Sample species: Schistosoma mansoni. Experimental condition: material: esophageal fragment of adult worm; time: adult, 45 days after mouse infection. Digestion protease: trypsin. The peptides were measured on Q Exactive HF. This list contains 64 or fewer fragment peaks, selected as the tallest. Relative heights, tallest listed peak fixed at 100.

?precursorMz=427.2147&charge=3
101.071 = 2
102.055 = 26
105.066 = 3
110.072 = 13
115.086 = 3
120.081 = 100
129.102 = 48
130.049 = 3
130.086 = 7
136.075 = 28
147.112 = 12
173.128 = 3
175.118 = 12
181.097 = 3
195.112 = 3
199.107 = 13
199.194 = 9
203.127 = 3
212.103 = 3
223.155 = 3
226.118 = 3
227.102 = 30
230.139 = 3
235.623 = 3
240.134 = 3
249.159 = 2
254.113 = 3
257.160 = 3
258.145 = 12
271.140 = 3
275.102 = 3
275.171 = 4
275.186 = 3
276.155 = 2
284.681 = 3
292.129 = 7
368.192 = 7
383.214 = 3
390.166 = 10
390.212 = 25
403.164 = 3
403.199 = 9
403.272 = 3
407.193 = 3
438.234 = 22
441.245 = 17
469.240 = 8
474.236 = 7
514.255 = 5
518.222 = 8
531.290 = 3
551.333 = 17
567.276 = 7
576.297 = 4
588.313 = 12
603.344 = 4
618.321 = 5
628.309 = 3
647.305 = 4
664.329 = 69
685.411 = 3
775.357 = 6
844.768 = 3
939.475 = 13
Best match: FKNPEPEYQK
Confidence in the match: secure
Modifications: none
Formula: C59H86N14O18
Precursor mass error: -1.7 ppm
Bonds covered: 6 of 9
Source protein: Hsp90 chaperone protein kinase-targeting subunit (G4LZY4)
Order not fixed by the main ion series: F1-N3, P4-E5
Matched peaks: imm Q at 101.071 | imm E at 102.055 | imm F at 120.081 | y(1)-18 at 129.102 | y(1)-17 at 130.086 | imm Y at 136.075 | y(1) at 147.112 | internal PE-28 at 199.107 | internal NP at 212.103 | internal PE at 227.102 | b(4)-17^2 at 235.623 | y(2)-18 at 257.160 | y(2)-17 at 258.145 | y(2) at 275.171 | internal YQ at 292.129 | internal PEY at 390.166 | b(3) at 390.212 | y(3) at 438.234 | internal KNPE at 469.240 | internal PEYQ at 518.222 | y(4) at 567.276 | y(5)-17 at 647.305 | y(5) at 664.329 | y(6)-18 at 775.357